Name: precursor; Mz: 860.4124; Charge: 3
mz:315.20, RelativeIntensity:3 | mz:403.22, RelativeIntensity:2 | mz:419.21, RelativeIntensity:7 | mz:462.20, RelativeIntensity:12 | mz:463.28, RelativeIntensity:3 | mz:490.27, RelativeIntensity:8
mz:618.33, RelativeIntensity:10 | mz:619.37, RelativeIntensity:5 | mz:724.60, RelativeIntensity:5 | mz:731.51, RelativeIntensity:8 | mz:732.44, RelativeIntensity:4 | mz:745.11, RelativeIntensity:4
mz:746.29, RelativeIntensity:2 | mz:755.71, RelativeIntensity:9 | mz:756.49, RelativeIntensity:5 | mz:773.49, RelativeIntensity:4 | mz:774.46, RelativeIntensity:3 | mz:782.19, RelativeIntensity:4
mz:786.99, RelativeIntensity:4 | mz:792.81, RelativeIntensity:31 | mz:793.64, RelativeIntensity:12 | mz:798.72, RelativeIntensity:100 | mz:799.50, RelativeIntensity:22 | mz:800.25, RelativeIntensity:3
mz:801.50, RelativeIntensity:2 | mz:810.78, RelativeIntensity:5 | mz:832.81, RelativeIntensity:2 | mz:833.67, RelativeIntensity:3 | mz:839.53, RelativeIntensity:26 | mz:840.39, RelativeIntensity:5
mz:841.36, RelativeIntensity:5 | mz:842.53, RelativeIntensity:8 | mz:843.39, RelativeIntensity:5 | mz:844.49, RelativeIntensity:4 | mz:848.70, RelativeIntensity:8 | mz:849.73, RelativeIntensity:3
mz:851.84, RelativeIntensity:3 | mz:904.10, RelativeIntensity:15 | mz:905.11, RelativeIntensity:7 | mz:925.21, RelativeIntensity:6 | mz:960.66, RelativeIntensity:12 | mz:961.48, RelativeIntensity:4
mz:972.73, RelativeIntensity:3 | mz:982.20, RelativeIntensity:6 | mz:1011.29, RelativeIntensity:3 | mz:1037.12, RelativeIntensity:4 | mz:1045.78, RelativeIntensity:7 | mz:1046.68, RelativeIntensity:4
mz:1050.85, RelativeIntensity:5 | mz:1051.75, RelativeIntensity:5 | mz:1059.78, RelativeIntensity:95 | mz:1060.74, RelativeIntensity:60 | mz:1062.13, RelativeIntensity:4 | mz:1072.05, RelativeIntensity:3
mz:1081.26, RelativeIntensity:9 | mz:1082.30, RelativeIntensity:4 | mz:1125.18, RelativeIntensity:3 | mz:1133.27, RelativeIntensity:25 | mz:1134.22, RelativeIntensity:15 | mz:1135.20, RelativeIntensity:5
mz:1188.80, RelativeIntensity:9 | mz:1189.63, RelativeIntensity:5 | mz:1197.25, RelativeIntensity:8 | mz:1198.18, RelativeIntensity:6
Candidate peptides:
1. SVQM(ox)PTLEDDGKGNMTQIQAPFR [high]
Modified residues: oxidation on M4 | Error: -0.1 ppm | Explained intensity: 55% | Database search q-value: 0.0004 | Residues whose order the peaks leave open: S1-V2, P5-L7, G11-Q17, P21-R23
Identified fragments:
- 315.20: b3+
- 419.21: y3+
- 462.20: b4+
- 463.28: b4+ iso1
- 490.27: y4+
- 618.33: y5+
- 619.37: y5+ iso1
- 724.60: y13++
- 731.51: y6+
- 732.44: y6+ iso1
- 755.71: y20+++
- 798.72: y21+++
- 839.53: y15++
- 842.53: y7-NH3+
- 843.39: y7-NH3+ iso1
- 904.10: y16++
- 960.66: y17++ or y8+
- 1059.78: y19++
- 1081.26: b20++
- 1133.27: y20++
- 1197.25: y21++

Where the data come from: Organisms in this study: Streptococcus agalactiae FSL S3-026 and Streptococcus dysgalactiae subsp. equisimilis SK1249. Peptides were generated by digestion with trypsin. Low-resolution MS/MS; allow 0.5 m/z on fragment masses.